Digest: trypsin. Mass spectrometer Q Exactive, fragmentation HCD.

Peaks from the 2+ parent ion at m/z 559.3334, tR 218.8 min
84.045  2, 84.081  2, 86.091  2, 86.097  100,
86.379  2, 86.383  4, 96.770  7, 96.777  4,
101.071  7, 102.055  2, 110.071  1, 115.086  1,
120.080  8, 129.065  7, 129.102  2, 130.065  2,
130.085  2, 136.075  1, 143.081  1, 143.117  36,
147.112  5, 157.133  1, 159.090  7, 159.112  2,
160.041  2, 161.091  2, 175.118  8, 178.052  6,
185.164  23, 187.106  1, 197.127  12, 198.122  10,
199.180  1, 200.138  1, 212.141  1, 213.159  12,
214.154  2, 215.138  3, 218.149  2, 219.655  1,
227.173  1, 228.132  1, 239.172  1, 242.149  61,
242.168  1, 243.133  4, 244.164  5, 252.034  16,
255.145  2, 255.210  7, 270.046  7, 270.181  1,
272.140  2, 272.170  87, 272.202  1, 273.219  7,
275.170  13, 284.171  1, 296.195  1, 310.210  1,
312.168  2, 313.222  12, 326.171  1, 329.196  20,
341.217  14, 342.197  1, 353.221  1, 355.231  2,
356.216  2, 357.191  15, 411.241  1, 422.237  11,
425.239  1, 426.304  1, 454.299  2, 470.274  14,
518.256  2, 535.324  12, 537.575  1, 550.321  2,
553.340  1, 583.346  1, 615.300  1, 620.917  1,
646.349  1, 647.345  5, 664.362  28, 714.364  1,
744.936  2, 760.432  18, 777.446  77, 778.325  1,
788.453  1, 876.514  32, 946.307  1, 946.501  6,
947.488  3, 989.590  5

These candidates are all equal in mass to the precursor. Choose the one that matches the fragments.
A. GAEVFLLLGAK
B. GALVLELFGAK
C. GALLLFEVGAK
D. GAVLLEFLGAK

B - GALVLELFGAK. b and y ions with a match: 5 for A, 14 for B, 8 for C and 12 for D.

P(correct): 99%
Ion assignments: 84.045 is imm E-H2O; 84.081 is imm K-NH3; 86.097 is imm L/I; 101.071 is a2; 102.055 is imm E; 120.080 is imm F; 129.065 is b2; 129.102 is y1-H2O; 130.085 is y1-NH3; 147.112 is y1; 185.164 is LV-CO internal; 200.138 is y2-H2O; 213.159 is LV internal; 214.154 is a3; 215.138 is LE-CO internal; 218.149 is y2; 242.149 is b3; 243.133 is LE internal; 275.170 is y3; 313.222 is a4; 341.217 is b4; 356.216 is LEL internal; 422.237 is y4; 426.304 is a5; 454.299 is b5; 535.324 is y5; 550.321 is p-H2O++; 583.346 is b6; 646.349 is y6-H2O; 664.362 is y6; 777.446 is y7; 876.514 is y8; 989.590 is y9